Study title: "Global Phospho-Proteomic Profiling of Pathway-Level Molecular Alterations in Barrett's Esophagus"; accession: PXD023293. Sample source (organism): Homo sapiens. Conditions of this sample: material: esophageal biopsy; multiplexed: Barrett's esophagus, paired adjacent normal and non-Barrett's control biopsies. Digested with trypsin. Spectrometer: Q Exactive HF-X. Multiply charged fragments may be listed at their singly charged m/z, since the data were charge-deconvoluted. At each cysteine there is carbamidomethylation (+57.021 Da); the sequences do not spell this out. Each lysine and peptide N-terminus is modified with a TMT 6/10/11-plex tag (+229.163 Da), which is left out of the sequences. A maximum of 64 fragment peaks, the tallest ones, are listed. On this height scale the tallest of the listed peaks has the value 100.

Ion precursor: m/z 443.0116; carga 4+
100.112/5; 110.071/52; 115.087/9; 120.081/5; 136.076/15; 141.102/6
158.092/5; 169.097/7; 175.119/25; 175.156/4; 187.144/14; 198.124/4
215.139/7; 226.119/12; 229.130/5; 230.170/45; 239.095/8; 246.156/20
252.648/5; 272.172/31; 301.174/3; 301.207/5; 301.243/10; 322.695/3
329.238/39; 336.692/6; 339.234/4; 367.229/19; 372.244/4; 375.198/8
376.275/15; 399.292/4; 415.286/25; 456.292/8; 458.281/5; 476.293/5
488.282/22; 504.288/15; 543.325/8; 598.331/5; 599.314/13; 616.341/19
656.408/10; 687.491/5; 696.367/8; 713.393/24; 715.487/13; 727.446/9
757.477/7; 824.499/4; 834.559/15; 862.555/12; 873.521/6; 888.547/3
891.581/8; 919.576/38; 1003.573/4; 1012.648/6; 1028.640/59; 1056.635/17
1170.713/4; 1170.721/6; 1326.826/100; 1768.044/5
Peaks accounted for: 175.12 [y1 +R]; 246.16 [y2 +A]; 375.20 [y3 +E]; 488.28 [y4 +I]; 616.34 [y5 +Q]; 713.39 [y6 +P]; 715.49 [b2 +KQ]; 862.56 [b3 +F]; 919.58 [b4 +G]; 1056.64 [b5 +H]; 158.09 [y1-NH3]; 229.13 [y2-NH3]; 598.33 [y5-H2O]; 599.31 [y5-NH3]; 696.37 [y6-NH3]; 687.49 [a2]; 834.56 [a3]; 891.58 [a4]; 1028.64 [a5]; 110.07 [imm(H)]; 120.08 [imm(F)]; 230.17 [intact tag]
Suggested sequence: KQFGHPQIEAR
Confidence in the match: 99%
Other contenders: none close
Precursor mass error: +1.3 ppm | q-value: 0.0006 | Protein: Spectrin beta chain, erythrocytic (SPTB, P11277) | Location: 707-717 | Taxon: Homo sapiens | Observed mass: 1768.017 Da